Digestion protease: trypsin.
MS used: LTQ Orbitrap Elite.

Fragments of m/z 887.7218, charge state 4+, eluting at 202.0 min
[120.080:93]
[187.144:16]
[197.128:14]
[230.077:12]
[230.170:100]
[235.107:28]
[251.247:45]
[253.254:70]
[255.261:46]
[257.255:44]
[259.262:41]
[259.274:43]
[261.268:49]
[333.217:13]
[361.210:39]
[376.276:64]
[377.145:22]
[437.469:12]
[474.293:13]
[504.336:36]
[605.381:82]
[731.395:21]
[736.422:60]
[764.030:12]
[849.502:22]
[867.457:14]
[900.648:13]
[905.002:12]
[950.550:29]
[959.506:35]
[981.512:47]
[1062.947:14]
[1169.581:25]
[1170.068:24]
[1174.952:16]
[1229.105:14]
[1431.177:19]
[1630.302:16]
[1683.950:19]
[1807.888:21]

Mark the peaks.
* 120.080 = imm F
* 230.077 = internal ND
* 230.170 = cleaved tag
* 333.217 = a1
* 361.210 = b1
* 376.276 = y1
* 377.145 = internal DFN
* 474.293 = b2
* 504.336 = y2
* 605.381 = y3
* 731.395 = b4
* 736.422 = y4
* 849.502 = y5
* 867.457 = b12++
* 950.550 = y6
* 959.506 = b6
* 981.512 = b14++
* 1169.581 = b17++

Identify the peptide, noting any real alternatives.
[+229.1629]-MIQEIDK[+229.1629]DGSGTIDFNDFLTIMTQK[+229.1629] - 0.99

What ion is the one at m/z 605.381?
m/z 605.381: y3, the last 3 residues (TQK), charge 1+.

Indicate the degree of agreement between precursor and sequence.
Against the calculated m/z of 887.7212, the error is +0.6 ppm.